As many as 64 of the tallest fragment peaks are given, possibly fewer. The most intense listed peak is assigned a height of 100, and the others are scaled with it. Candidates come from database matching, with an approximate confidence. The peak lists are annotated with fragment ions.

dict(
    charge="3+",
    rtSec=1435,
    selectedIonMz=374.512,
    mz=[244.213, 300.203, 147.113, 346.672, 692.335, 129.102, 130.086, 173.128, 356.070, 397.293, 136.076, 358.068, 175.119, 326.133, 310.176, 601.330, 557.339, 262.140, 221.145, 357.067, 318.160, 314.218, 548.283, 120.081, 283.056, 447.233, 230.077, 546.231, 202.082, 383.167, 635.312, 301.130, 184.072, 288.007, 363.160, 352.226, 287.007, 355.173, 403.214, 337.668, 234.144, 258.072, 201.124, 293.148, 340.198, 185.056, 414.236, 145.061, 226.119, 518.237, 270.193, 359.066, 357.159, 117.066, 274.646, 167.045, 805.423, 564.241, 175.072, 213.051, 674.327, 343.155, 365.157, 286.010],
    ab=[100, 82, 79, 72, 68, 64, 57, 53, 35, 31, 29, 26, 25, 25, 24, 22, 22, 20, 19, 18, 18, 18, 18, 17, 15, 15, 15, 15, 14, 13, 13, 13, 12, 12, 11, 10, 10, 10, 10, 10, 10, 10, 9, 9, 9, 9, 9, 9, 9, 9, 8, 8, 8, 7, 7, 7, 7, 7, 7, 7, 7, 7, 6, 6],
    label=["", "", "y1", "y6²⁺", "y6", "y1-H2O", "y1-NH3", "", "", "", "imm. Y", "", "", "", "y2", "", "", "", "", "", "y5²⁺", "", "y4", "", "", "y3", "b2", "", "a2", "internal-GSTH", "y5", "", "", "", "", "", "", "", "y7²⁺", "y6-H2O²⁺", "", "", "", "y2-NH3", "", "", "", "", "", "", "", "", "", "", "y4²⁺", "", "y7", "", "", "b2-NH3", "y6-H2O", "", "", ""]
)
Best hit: NDSLGSTHYK (firm)
Modified residues: none | Formula: C47H72N14O18 | Intensity explained: 42% | Residues the ladder does not order: N1-D2

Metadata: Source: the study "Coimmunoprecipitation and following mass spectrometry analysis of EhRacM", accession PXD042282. The material is from Entamoeba histolytica HM-1:IMSS. Experimental condition: strain: HM-1:IMSS; material: trophozoites; genotype: HA-EhRacM overexpression; treatment: DSP crosslinking; medium: BIS medium; extract: anti-HA co-immunoprecipitation eluate. Protease: trypsin. Source instrument: Orbitrap Fusion Lumos.